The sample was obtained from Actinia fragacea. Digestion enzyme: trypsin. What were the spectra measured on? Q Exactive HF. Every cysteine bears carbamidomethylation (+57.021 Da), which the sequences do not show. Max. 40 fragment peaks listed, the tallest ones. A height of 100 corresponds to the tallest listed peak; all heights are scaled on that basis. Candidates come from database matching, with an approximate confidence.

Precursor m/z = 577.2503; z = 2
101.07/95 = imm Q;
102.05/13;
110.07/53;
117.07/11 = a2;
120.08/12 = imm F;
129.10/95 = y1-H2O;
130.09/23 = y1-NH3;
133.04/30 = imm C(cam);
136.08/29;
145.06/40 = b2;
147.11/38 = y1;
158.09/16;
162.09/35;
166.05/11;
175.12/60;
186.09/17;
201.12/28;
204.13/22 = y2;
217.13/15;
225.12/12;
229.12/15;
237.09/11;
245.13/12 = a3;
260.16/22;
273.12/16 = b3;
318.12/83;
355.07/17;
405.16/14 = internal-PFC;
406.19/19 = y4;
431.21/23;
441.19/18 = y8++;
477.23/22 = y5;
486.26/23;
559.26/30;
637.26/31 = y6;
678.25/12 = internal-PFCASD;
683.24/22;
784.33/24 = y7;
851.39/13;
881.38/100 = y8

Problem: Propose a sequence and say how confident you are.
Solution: SGQPFCASDGK - firm